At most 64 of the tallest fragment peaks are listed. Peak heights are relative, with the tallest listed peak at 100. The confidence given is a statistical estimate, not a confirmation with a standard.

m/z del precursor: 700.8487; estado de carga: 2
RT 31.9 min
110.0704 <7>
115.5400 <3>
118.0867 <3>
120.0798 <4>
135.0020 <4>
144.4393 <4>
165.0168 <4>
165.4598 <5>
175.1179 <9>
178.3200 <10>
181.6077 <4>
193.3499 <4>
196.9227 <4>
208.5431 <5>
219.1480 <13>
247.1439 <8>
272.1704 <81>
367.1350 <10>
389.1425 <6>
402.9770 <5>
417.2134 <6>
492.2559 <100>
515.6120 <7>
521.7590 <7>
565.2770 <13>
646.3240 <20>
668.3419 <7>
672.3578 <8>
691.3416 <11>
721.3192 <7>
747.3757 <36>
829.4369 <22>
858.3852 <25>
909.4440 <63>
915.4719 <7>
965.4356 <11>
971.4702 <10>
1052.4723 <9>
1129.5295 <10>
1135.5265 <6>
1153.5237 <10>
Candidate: TGISALHNDPGYR
How sure: 99%
Molecular formula: C60H93N19O20 | Monoisotopic mass: 1399.6844 Da | Precursor mass error: -1.1 ppm | Bonds covered: 7 of 12 | Source protein: BY PROTMAP: gi|647397629|emb|CDR40821.1| RHTO0S05e07624g1_1 [Rhodosporidium toruloides] (FGENESH: predicted gene_12.174, A0A0K3CMF0) | Location: 313-325 | Species: Rhodotorula toruloides | Observed mass: 1399.683 Da | Order not fixed by the main ion series: T1-I3, N8-D9, P10-Y12
Ion assignments: 492.2559 y4, 909.4440 b9, 858.3852 y7, 565.2770 y10++, 1129.5295 y10, 971.4702 y8, 367.1350 int. HND, 175.1179 y1, 721.3192 y6, 521.7590 y9++, 110.0704 immonium H

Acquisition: The study covers Yarrowia lipolytica and Rhodotorula toruloides. The sample: strain: IFO0880; material: cells; method: label-free data-dependent acquisition, Orbitrap Fusion Lumos. Digestion enzyme: trypsin. Precursors were fragmented using HCD.